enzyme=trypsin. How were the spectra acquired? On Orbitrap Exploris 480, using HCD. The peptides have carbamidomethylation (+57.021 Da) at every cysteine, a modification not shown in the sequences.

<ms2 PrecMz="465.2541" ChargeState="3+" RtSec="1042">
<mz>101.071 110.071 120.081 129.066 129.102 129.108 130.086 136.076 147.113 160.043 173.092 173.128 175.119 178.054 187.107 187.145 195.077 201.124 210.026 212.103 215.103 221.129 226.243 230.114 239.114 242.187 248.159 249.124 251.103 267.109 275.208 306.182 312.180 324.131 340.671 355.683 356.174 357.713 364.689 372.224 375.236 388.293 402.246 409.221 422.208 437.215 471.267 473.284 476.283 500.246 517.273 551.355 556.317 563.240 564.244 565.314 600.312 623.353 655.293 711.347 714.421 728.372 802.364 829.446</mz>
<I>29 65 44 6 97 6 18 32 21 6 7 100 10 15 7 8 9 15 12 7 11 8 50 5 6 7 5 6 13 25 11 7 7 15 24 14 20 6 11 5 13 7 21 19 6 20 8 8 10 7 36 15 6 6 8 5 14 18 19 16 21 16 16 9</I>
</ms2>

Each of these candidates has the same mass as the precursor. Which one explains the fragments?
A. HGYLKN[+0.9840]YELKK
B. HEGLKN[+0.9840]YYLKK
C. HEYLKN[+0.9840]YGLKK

(B)
For the b and y ions, the match counts are 3 for A, 13 for B and 4 for C.

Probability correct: 99%
Peak assignments:
- 110.07: imm H
- 129.10: y(1)-H2O
- 130.09: y(1)-NH3
- 136.08: imm Y
- 147.11: y(1)
- 239.11: a(2)
- 267.11: b(2)
- 275.21: y(2)
- 324.13: b(3)
- 340.67: b(6)^2
- 357.71: y(5)^2
- 388.29: y(3)
- 409.22: a(4)
- 422.21: b(7)^2
- 437.22: b(4)
- 551.36: y(4)
- 565.31: b(5)
- 714.42: y(5)
- 829.45: y(6)